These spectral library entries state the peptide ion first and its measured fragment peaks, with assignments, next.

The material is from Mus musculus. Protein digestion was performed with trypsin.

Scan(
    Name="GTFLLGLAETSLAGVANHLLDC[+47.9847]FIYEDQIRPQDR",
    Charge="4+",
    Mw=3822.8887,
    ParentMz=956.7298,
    moz=[120.072, 120.081, 129.102, 136.076, 143.118, 171.113, 175.119, 201.086, 204.086, 233.164, 242.150, 254.151, 261.159, 272.159, 284.162, 284.195, 288.134, 306.145, 336.183, 374.204, 391.234, 401.218, 419.230, 420.228, 456.755, 458.233, 487.292, 504.319, 514.263, 515.256, 561.339, 571.328, 578.789, 589.327, 590.341, 660.319, 716.860, 790.397, 805.388, 820.434, 884.476, 891.474, 904.492, 912.497, 941.492, 982.452, 1009.511, 1027.528, 1105.023, 1145.533, 1162.041, 1197.560, 1275.609, 1301.614, 1302.606, 1311.124, 1319.641, 1320.622, 1367.665, 1392.727, 1411.190, 1411.671, 1461.713, 1730.768],
    h=[7, 82, 10, 18, 11, 19, 32, 14, 7, 11, 13, 7, 19, 7, 7, 9, 71, 33, 19, 9, 16, 11, 31, 10, 16, 7, 11, 13, 21, 37, 7, 12, 30, 8, 6, 100, 46, 30, 7, 7, 13, 7, 6, 12, 8, 7, 7, 7, 11, 7, 8, 13, 21, 6, 14, 18, 14, 7, 11, 7, 8, 8, 8, 15],
    label=["", "imm(F)", "", "imm(Y)", "internal LG-CO", "internal LG", "y1", "internal AE", "", "internal FL-CO", "internal QI", "internal SLA-H2O", "internal FL", "internal SLA", "", "internal LLG", "b3-H2O", "b3", "y5++", "", "a4", "b4-H2O", "b4", "", "y7++", "", "", "", "y8++", "y4", "a6", "b6-H2O", "y9++", "b6", "", "y10++", "y11++", "y12++", "", "", "b9-H2O", "", "", "y7", "", "", "y8-H2O", "y8", "y17++", "", "y18++", "y19++", "y21++", "y10-H2O", "y10-NH3", "y22++", "y10", "", "y23++", "", "y24++", "", "y25++", "y13"]
)
Confidence: 85%

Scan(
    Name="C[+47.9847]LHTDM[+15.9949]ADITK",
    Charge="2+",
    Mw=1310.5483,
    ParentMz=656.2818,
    moz=[102.055, 110.072, 120.081, 129.102, 130.087, 136.076, 147.113, 175.119, 180.102, 184.072, 187.071, 195.040, 212.066, 229.093, 230.150, 234.123, 240.135, 244.165, 248.160, 251.150, 258.146, 276.156, 300.156, 301.186, 359.136, 361.245, 376.163, 381.215, 383.191, 402.146, 483.239, 492.242, 505.298, 515.238, 524.242, 539.783, 548.784, 571.781, 580.784, 593.294, 619.388, 624.292, 631.286, 632.288, 638.348, 647.318, 745.374, 800.330, 804.448, 805.450, 806.448, 809.380, 846.419, 867.426, 910.417, 917.487, 934.487, 935.492, 936.483, 946.490, 1011.535, 1051.446, 1081.579, 1082.563],
    h=[14, 45, 52, 100, 39, 14, 69, 38, 13, 36, 13, 11, 31, 72, 27, 15, 14, 27, 49, 32, 14, 20, 11, 12, 13, 18, 18, 12, 16, 27, 14, 37, 19, 30, 62, 11, 21, 27, 30, 13, 14, 11, 10, 11, 12, 32, 16, 12, 17, 35, 41, 12, 30, 13, 40, 15, 25, 44, 14, 10, 13, 12, 14, 43],
    label=["", "imm(H)", "", "y1-H2O", "y1-NH3", "", "y1", "", "", "", "", "", "", "", "y2-H2O", "", "", "", "y2", "", "", "", "internal ADI", "", "", "y3", "", "", "", "b3", "", "y9-CH4SO++", "", "y9-H2O++", "y9++", "", "y10-CH4SO++", "y10-H2O++", "y10++", "", "", "", "", "", "", "", "y7-CH4SO", "", "", "", "", "", "y8-CH4SO", "", "y8", "", "", "", "", "", "", "", "", ""]
)
Confidence: 90%

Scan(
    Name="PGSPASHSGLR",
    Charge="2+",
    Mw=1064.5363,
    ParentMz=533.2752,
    moz=[101.071, 102.055, 110.072, 112.087, 116.071, 120.081, 127.086, 129.102, 130.086, 136.076, 141.066, 141.102, 145.061, 147.113, 155.081, 157.097, 157.134, 169.061, 169.097, 173.127, 175.119, 185.092, 185.164, 201.122, 212.103, 214.119, 224.103, 238.118, 242.113, 256.128, 285.160, 288.202, 304.160, 319.673, 328.676, 345.225, 364.195, 403.716, 410.202, 412.722, 417.246, 432.257, 438.225, 447.232, 456.237, 475.745, 484.749, 498.266, 515.261, 518.263, 524.269, 569.316, 628.347, 656.346, 679.307, 727.384, 793.394, 806.426, 807.410, 824.436, 893.445, 897.474, 911.470, 968.490],
    h=[4, 6, 8, 3, 4, 4, 15, 21, 4, 12, 3, 12, 4, 7, 57, 4, 3, 4, 11, 4, 37, 6, 5, 4, 3, 10, 5, 15, 49, 6, 4, 9, 5, 4, 9, 7, 6, 10, 4, 84, 6, 18, 4, 39, 31, 7, 15, 16, 3, 3, 22, 26, 5, 50, 3, 30, 4, 5, 4, 100, 5, 7, 20, 53],
    label=["", "", "imm(H)", "imm(R-NH3)", "", "", "a2", "", "", "", "", "internal PA-CO", "internal GS", "", "b2", "internal SP-CO", "", "", "internal PA", "", "y1", "internal SP", "", "", "", "a3", "b3-H2O", "internal SPA-H2O", "b3", "internal SPA", "y5++", "y2", "", "y6-H2O++", "y6++", "y3", "y7++", "y8-H2O++", "b5", "y8++", "", "y4", "", "y9-H2O++", "y9++", "y10-H2O++", "y10++", "", "", "", "precursor-H2O++", "y5", "", "y6", "", "y7", "", "y8-H2O", "y8-NH3", "y8", "", "", "y9", "y10"]
)
Confidence: 99%

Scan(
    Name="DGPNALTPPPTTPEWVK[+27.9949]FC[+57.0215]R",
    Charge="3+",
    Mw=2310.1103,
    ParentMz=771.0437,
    moz=[102.055, 104.053, 110.072, 120.081, 126.055, 129.102, 133.043, 136.076, 147.112, 159.092, 171.113, 175.119, 183.148, 185.165, 199.108, 201.122, 212.102, 227.103, 239.113, 294.181, 335.150, 375.204, 407.264, 413.182, 438.163, 455.185, 476.245, 482.215, 494.267, 559.278, 568.271, 575.280, 633.305, 638.309, 651.309, 652.291, 669.324, 718.314, 720.347, 737.375, 762.372, 773.378, 778.449, 779.452, 789.351, 804.390, 812.894, 821.904, 906.419, 907.414, 909.492, 910.500, 911.492, 923.454, 981.531, 1047.438, 1048.441, 1052.497, 1072.549, 1073.550, 1075.535, 1139.443, 1149.551, 1448.685],
    h=[13, 35, 25, 40, 11, 33, 16, 100, 21, 28, 14, 30, 10, 12, 28, 10, 16, 29, 10, 20, 11, 19, 10, 10, 10, 14, 22, 23, 14, 10, 10, 37, 18, 50, 18, 14, 18, 12, 16, 40, 11, 43, 33, 34, 32, 13, 14, 26, 12, 13, 17, 21, 15, 52, 10, 10, 12, 17, 13, 27, 13, 15, 70, 12],
    label=["imm(E)", "", "", "imm(F)", "", "", "imm(C(cam))", "", "", "imm(W)", "internal TP-CO", "y1", "", "", "internal TP", "", "internal PN", "internal PE", "", "", "y2", "", "", "internal PEW", "b5-NH3", "b5", "", "y3", "", "", "b6", "y8++", "", "y4", "b7-H2O", "b7-NH3", "b7", "", "y5-NH3", "y5", "", "y12++", "", "", "", "", "y13-H2O++", "y13++", "y6-NH3", "", "", "", "", "y6", "", "", "", "y7", "", "", "", "", "y8", "y11"]
)
Confidence: 90%